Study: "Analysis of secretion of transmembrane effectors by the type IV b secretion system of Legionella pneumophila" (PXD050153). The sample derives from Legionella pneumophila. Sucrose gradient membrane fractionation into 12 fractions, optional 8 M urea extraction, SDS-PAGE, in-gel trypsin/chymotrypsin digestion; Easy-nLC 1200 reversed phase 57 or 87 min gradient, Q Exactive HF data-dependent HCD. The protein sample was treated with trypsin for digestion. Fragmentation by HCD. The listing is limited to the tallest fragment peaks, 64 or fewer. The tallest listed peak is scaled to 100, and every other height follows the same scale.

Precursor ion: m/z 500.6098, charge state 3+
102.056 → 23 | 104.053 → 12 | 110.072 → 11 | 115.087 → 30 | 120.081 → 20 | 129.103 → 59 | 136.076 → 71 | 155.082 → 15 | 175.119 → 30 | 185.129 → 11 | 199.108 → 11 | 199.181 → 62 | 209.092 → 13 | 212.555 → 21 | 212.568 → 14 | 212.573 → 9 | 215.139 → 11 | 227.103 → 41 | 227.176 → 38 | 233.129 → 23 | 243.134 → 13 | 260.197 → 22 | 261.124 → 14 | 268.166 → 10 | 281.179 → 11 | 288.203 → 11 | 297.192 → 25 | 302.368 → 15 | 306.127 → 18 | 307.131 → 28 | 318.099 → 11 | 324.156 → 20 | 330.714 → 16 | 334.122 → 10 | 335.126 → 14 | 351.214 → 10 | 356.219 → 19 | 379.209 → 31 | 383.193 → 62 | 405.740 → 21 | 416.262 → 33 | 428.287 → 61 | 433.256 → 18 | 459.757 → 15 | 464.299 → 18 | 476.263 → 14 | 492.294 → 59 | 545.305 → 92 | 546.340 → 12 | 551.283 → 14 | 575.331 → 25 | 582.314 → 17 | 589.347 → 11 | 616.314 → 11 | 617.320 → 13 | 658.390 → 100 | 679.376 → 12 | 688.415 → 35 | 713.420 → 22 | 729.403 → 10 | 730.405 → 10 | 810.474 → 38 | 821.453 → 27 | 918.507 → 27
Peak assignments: {"175.119": "y1+", "288.203": "y2+", "416.262": "y3+", "545.305": "y4+", "658.390": "y5+", "821.453": "y6+", "918.507": "y7+", "459.757": "y7++", "227.176": "b2+", "356.219": "b3+", "582.314": "b5+", "199.181": "a2+", "324.156": "PEP internal", "102.056": "imm E", "136.076": "imm Y"}
Interpretation: IIEPEPYLEQLR, probability 99%
Monoisotopic mass: 1498.8031 Da; Matched intensity: 37%; Backbone bonds with an ion: 9 of 11; Order not shown by the fragments: P4-E5